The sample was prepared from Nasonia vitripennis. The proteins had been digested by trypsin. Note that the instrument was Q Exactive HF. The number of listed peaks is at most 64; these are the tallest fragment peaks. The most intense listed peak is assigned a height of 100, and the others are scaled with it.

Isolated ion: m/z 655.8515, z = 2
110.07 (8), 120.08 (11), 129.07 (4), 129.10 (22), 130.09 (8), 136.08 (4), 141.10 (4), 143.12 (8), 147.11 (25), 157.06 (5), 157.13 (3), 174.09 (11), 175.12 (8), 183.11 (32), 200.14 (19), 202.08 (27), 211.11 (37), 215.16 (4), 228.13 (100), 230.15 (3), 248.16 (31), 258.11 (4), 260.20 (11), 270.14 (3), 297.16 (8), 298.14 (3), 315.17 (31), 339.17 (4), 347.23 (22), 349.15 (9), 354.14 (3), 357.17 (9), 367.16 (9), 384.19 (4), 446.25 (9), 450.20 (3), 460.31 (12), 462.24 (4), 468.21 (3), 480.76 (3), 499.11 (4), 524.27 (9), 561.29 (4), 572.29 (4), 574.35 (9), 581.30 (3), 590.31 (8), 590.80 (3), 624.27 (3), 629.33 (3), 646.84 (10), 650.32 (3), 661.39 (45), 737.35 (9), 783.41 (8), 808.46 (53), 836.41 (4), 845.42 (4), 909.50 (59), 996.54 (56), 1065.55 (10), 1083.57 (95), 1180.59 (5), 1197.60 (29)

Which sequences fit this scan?
INSSTFSNIVTK
Estimated confidence: firm

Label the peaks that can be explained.
147.11 [y1] | 248.16 [y2] | 347.23 [y3] | 460.31 [y4] | 574.35 [y5] | 661.39 [y6] | 808.46 [y7] | 909.50 [y8] | 996.54 [y9] | 1083.57 [y10] | 1197.60 [y11] | 228.13 [b2] | 315.17 [b3] | 650.32 [b6] | 737.35 [b7] | 129.10 [y1-H2O] | 130.09 [y1-NH3] | 230.15 [y2-H2O] | 446.25 [y8-H2O^2+] | 1065.55 [y10-H2O] | 1180.59 [y11-NH3] | 590.31 [y11-H2O^2+] | 590.80 [y11-NH3^2+] | 211.11 [b2-NH3] | 297.16 [b3-H2O] | 298.14 [b3-NH3] | 384.19 [b4-H2O] | 200.14 [a2] | 646.84 [precursor-H2O^2+] | 174.09 [int(NS-CO)] | 202.08 [int(NS)] | 349.15 [int(FSN)] | 450.20 [int(TFSN)] | 462.24 [int(FSNI)] | 120.08 [Imm-F]

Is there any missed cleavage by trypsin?
It has none.

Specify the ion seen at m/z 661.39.
For m/z 661.39, the assignment is y6: the last 6 residues (SNIVTK), charge 1+.

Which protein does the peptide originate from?
Bifunctional purine biosynthesis protein ATIC (100116524, A0A7M7IVY6), residues 396 to 407.

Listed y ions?
y1, y2, y3, y4, y5, y6, y7, y8, y9, y10 and y11.